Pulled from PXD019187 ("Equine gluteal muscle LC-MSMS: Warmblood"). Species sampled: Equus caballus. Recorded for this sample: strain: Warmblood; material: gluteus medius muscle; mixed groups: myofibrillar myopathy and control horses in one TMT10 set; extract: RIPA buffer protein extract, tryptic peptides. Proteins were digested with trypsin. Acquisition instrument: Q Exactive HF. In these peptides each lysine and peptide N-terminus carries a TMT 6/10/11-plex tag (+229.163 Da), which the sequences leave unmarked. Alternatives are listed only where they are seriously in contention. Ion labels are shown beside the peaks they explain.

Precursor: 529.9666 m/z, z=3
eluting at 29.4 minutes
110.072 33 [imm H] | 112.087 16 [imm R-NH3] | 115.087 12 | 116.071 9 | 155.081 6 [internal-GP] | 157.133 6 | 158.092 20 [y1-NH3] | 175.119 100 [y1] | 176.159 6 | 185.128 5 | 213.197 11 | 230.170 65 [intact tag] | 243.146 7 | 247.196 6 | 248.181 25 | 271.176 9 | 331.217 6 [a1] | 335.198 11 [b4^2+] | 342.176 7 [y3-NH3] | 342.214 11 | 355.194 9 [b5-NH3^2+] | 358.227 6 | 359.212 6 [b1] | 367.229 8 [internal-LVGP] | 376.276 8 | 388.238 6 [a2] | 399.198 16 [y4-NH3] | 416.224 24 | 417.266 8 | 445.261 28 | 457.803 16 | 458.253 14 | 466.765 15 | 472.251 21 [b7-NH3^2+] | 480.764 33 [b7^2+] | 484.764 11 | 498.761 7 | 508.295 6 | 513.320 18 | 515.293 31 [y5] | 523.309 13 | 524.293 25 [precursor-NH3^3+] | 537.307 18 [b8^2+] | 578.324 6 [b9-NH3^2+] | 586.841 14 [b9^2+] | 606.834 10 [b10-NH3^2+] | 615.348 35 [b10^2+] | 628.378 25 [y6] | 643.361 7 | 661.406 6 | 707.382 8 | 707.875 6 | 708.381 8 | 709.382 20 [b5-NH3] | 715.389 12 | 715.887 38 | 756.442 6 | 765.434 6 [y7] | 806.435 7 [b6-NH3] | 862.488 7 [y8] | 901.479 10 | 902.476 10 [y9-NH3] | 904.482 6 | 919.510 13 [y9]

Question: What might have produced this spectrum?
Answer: EGPRGPHLVGPSR (confidence 99%)

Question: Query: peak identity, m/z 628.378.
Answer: The ion y6 gives the peak at m/z 628.378; it corresponds to the last 6 residues (LVGPSR), charge 1+.